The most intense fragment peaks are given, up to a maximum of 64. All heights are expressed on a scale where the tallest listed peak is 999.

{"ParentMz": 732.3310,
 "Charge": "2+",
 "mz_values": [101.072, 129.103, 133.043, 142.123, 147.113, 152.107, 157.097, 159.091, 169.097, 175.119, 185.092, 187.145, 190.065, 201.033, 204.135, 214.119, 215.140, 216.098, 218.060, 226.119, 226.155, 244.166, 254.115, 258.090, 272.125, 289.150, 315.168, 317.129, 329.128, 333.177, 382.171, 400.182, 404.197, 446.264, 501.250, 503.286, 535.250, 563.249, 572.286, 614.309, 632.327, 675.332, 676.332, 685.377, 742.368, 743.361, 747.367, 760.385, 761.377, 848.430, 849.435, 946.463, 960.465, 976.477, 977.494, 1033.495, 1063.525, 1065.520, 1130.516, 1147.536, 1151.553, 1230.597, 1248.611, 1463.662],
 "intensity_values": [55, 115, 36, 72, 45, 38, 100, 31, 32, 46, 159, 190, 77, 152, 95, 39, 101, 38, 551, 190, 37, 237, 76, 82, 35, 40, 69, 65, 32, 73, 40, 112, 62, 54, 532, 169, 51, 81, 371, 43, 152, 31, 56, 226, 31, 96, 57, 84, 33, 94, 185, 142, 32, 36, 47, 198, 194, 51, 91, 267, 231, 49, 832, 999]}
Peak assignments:
* 1463.662 = p
* 218.060 = b2
* 1147.536 = y9
* 1033.495 = y8
* 503.286 = y4
* 632.327 = y5
* 946.463 = y7
* 129.103 = y1-18
* 743.361 = y6-17
* 1130.516 = y9-17
* 760.385 = y6
* 190.065 = a2
* 333.177 = y2
* 315.168 = y2-18
* 317.129 = b3
* 101.072 = immonium Q
* 446.264 = y3
* 147.113 = y1
* 614.309 = y5-18
* 133.043 = immonium C(cam)
* 159.091 = immonium W
* 742.368 = y6-18
Match: GC[Carbamidomethyl]VNSWQEGLE[Carbamidomethyl]K (leaning)
Precursor neutral mass: 1462.647 Da

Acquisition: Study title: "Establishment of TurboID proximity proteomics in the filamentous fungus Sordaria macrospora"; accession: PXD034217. Biological source: Sordaria macrospora. Sample details: material: mycelium; medium: Sordaria Westergaard's medium with 50 nM biotin and 40 mg/L arginine; time: 4 days growth; treatment: biotin boost 10 µM, 30 min; extract: biotin affinity purification (Strep-Tactin). The proteins were cleaved with trypsin. Acquired on Q Exactive HF. Where isotope peaks gave a fragment's charge, it was converted to its singly charged m/z.